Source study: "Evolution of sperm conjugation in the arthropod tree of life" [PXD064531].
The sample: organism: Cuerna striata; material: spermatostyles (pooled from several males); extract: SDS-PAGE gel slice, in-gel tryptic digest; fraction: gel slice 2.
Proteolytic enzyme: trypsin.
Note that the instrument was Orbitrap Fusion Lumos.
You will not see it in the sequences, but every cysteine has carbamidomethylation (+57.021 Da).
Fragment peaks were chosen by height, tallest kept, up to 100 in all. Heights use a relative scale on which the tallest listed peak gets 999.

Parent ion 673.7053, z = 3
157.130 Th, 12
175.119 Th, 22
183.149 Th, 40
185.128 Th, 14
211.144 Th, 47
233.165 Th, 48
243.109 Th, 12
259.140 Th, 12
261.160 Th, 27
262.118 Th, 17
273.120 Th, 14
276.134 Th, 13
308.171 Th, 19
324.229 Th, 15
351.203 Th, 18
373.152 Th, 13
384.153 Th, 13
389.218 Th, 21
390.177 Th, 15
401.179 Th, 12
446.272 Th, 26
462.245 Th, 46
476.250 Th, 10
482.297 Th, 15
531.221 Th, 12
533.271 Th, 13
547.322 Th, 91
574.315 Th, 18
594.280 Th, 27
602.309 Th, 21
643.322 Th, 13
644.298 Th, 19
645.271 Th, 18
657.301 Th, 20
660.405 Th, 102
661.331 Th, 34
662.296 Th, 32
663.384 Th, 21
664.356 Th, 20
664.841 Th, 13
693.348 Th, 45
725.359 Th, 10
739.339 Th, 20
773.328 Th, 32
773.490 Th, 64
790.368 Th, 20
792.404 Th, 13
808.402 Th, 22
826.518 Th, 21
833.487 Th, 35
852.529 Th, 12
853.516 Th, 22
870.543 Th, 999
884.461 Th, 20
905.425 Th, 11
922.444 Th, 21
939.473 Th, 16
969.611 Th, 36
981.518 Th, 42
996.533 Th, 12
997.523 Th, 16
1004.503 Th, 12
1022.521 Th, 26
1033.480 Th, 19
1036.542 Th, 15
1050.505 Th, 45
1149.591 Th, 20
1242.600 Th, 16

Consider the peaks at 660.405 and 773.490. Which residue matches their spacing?
Gap: 113.085 | Match: leucine or isoleucine (L/I) | Residue mass: 113.084

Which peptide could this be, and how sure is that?
LFQSGQFNQVPLITGITR (0.99)

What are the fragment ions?
y1+ 175.119
internal-PL-CO 183.149
internal-PL 211.144
a2+ 233.165
internal-NQ 243.109
y2-NH3+ 259.140
b2+ 261.160
internal-FN 262.118
internal-QSG 273.120
internal-FQ 276.134
internal-PLI 324.229
b3+ 389.218
internal-QFN 390.177
internal-QSGQ 401.179
y4+ 446.272
b4+ 476.250
internal-PLITG 482.297
b5+ 533.271
y5+ 547.322
b6-H2O+ 643.322
b6-NH3+ 644.298
y6+ 660.405
b6+ 661.331
y7+ 773.490
b7+ 808.402
y8-H2O+ 852.529
y8-NH3+ 853.516
y8+ 870.543
b8-NH3+ 905.425
b8+ 922.444
y9+ 969.611
b9-NH3+ 1033.480
b9+ 1050.505
Probably co-isolated: GHVHYVVTEYGIAQLFGK, charge 3, m/z 673.36; its peaks: y3+ 351.203, b5+ 594.280, y6+ 663.384, b6+ 693.348, y8+ 833.487, b11+ 1242.600